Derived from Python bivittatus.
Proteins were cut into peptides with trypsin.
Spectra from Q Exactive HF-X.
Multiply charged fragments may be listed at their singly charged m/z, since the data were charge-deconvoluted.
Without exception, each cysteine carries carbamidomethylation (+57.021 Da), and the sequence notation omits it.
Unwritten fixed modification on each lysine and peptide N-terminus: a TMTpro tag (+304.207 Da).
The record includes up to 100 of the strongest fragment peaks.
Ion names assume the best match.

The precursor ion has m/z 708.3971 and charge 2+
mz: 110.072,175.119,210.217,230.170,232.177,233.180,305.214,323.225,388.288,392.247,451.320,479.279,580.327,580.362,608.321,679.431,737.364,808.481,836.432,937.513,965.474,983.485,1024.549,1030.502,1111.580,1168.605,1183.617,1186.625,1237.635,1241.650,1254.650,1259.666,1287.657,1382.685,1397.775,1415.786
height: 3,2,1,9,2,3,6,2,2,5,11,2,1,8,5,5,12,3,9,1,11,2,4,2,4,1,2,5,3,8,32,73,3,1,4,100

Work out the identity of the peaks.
[(451.320, "y1"), (580.362, "y2"), (679.431, "y3"), (808.481, "y4"), (937.513, "y5"), (1024.549, "y6"), (392.247, "b1"), (479.279, "b2"), (608.321, "b3"), (737.364, "b4"), (836.432, "b5"), (965.474, "b6"), (580.327, "a3"), (1415.786, "precursor"), (305.214, "intact tag")]

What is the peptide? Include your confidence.
SSEEVEK (confidence 0.99)